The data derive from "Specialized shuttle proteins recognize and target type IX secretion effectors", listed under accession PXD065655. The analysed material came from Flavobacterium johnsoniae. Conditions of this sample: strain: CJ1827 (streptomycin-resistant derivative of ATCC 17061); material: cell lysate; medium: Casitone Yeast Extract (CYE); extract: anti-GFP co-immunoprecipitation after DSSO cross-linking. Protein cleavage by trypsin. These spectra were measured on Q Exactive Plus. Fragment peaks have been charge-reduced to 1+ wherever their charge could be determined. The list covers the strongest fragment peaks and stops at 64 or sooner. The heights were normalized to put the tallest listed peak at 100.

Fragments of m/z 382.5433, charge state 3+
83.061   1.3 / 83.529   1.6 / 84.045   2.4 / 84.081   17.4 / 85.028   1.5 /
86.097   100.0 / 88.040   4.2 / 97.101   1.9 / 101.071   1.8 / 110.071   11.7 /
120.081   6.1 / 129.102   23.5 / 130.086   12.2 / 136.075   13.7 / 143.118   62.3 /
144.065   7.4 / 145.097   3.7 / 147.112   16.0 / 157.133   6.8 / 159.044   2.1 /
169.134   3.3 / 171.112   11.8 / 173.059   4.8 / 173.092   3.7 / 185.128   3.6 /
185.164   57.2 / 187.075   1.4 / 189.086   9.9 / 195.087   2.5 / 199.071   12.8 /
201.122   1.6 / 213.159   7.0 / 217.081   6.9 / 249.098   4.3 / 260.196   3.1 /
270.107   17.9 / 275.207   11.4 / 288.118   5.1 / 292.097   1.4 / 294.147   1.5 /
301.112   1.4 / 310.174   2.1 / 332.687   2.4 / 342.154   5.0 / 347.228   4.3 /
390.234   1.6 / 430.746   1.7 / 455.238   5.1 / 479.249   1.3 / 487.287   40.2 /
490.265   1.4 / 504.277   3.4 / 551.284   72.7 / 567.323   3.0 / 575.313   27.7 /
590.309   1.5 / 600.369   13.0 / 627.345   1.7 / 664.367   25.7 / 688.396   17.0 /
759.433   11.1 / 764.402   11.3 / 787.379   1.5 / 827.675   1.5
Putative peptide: GLDTAIANDKK
Estimated confidence: secure, 99%
Next best: n/a
Formula: C48H84N14O18
Monoisotopic mass: 1144.6088 Da
Mass error: -0.6 ppm
Bond coverage: 9 of 10
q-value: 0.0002
Protein: Metalloenzyme superfamily protein (SAMN05444388_10637, A0A1M5PSH9)
Neutral mass: 1144.608 Da
Residues whose order the peaks leave open: G1-L2
Ion assignments:
imm. K-NH3 84.081
imm. L/I 86.097
imm. D 88.040
y1-H2O 129.102
y1-NH3 130.086
a2 143.118
y1 147.112
b2 171.112
internal DTA-H2O 270.107
y2 275.207
internal DTA 288.118
internal AND 301.112
y3 390.234
y8^2 430.746
y9-H2O^2 479.249
y4 504.277
y5 575.313
y6 688.396
y7 759.433